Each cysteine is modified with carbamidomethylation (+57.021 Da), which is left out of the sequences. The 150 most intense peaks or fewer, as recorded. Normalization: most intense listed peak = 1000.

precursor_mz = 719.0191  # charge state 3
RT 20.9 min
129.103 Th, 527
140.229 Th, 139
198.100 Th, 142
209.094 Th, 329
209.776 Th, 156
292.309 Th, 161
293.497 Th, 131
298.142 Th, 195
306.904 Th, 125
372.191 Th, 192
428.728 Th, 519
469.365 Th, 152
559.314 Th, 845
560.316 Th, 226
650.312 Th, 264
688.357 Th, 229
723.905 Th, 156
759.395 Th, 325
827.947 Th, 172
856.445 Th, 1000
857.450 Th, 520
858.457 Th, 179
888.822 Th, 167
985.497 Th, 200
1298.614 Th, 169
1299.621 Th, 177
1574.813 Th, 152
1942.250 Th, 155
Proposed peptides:
1) NKEVKEEPSEEPAEPVSEK 0.90
Share of listed intensity explained: 72% | Bonds covered: 7 of 18 | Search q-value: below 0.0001 | Neutral mass: 2154.035 Da
Matched peaks:
129.103 → y1-H2O
298.142 → int EPA
372.191 → b3
428.728 → y8++
559.314 → y5
560.316 → y5 M+1
650.312 → b11++
688.357 → y6
759.395 → y7
856.445 → y8
857.450 → y8 M+1
858.457 → y8 M+2
985.497 → y9
1298.614 → y12
1299.621 → b11

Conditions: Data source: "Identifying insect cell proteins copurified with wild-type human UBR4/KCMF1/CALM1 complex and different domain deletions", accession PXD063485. Sample species: Trichoplusia ni. Recorded for this sample: strain: High Five cells; material: purified recombinant human UBR4/KCMF1/CALM1 complex with copurified insect proteins; extract: HisTrap affinity and size-exclusion purification. The protein sample was treated with trypsin for digestion. Run on Orbitrap Exploris 480, fragmented with HCD.